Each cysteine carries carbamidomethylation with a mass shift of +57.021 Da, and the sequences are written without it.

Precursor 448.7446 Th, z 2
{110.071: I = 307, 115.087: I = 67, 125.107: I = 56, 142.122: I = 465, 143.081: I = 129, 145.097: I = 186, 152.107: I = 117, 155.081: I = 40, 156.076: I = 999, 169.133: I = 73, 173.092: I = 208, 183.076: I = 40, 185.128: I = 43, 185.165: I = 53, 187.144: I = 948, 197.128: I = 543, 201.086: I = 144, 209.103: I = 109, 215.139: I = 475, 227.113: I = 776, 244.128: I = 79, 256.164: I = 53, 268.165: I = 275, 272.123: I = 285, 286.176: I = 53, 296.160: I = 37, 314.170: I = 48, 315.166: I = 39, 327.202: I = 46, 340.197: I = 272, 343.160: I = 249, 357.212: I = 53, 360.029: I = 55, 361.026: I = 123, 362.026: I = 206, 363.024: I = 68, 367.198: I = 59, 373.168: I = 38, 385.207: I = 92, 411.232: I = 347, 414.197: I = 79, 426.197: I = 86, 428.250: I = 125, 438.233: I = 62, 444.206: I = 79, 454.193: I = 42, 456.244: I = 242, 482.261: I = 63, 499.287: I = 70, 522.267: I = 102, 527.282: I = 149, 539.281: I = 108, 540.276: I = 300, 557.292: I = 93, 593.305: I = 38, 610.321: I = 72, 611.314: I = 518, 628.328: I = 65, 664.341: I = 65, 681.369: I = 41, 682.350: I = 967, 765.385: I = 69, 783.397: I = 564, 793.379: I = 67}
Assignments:
Imm-H	110.071
AA-CO internal	115.087
AA internal	143.081
TA-CO internal	145.097
TA-H2O internal	155.081
y1	156.076
TA internal	173.092
AL internal	185.128
a2	187.144
b2-H2O	197.128
AQ[Deamidated] internal	201.086
y2-H2O	209.103
b2	215.139
y2	227.113
TAA internal	244.128
ALA internal	256.164
b3-H2O	268.165
AAQ[Deamidated] internal	272.123
b3	286.176
Q[Deamidated]AL internal	314.170
y3	340.197
AAQ[Deamidated]A internal	343.160
b4	357.212
TAAQ[Deamidated] internal	373.168
AQ[Deamidated]AL internal	385.207
y4	411.232
b6-H2O	539.281
y5	540.276
b6	557.292
y6	611.314
y7	682.350
y8-H2O	765.385
y8	783.397
Best hit: ITAAQ[Deamidated]ALAH, probability 0.99
Elemental formula: C39H65N11O13; Precursor error: -1.9 ppm; Explained intensity: 77%; From protein: Mitogen-activated protein kinase 14 (MAPK14, Q16539); Location: 297-305; Protein's organism: Homo sapiens; Order taken from the database: none

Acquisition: Species sampled: Homo sapiens. Fragmentation method: HCD.